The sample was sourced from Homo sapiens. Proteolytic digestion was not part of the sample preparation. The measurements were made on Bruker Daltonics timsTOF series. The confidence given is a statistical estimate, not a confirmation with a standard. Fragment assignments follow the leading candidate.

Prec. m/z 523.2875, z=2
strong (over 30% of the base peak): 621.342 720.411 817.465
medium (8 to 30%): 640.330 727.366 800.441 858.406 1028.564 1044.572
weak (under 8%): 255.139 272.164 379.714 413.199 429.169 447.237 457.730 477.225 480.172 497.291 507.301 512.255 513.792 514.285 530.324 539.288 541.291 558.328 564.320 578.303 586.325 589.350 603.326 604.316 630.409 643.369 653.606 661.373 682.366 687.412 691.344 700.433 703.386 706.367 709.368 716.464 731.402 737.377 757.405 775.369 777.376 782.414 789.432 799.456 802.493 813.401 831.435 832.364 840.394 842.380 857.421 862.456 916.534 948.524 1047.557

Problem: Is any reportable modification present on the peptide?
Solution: The answer is no.

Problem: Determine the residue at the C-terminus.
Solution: R, arginine.

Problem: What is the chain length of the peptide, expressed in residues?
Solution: 10 residues long.

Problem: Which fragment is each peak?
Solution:
* 507.30 = y4+
* 514.29 = p-H2O++
* 564.32 = y5+
* 586.33 = int PVGGFK
* 604.32 = y6-NH3+
* 621.34 = y6+
* 703.39 = y7-NH3+
* 720.41 = y7+
* 800.44 = y8-NH3+
* 817.47 = y8+
* 916.53 = y9+

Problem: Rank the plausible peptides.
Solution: EVPVGGFKGR
Certainty: 0.99